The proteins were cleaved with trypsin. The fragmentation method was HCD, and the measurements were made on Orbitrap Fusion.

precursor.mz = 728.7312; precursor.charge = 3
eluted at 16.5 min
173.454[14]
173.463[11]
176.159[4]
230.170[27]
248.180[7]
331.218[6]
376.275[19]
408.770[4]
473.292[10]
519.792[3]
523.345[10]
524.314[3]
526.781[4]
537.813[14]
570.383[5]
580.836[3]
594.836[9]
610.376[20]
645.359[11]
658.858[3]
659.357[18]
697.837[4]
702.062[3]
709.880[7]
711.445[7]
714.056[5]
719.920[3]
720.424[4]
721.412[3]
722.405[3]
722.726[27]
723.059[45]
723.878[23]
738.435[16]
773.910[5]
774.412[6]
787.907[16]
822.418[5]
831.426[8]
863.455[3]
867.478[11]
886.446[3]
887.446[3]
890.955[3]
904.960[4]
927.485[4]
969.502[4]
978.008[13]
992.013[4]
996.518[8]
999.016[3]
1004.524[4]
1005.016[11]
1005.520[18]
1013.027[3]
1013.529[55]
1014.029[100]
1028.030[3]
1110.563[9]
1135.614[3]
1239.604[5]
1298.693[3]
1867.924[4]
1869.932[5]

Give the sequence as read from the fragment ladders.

A neutral mass of 2183.172 Da follows from the precursor at m/z 728.7312 with charge 3+.

y ions in order from the C-terminus, measured from water plus a proton (19.018):
y1 376.275: +357.257 = K(+229.16)
y2 523.345: +147.070 = F
y3 610.376: +87.031 = S
y4 738.435: +128.059 = Q
y5 867.478: +129.043 = E
y6 996.518: +129.040 = E
y7 1110.563: +114.045 = N
y8 1239.604: +129.041 = E
Last y -> MH+ (whole peptide): 944.58 = a gap that this step does not resolve

Result: [944.58]ENEEQSFK[TMT6plex], incomplete where a mass is shown.

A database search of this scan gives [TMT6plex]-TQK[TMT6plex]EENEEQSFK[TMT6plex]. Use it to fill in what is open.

944.58: [TMT6plex]-TQK[TMT6plex]E, 944.570 by calculation
The peptide's calculated mass is 2183.168 Da.

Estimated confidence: 0.99
Identified fragments: 230.170: intact tag, 331.218: b1, 376.275: y1, 408.770: b3(2+), 473.292: b4(2+), 523.345: y2, 537.813: b5(2+), 594.836: b6(2+), 610.376: y3, 659.357: b7(2+), 720.424: y4-18, 721.412: y4-17, 722.726: parent-18(3+), 723.059: parent-17(3+), 723.878: b8(2+), 738.435: y4, 787.907: b9(2+), 822.418: b10-18(2+), 831.426: b10(2+), 863.455: y10(2+), 867.478: y5, 904.960: b11(2+), 927.485: y11(2+), 996.518: y6, 1110.563: y7, 1239.604: y8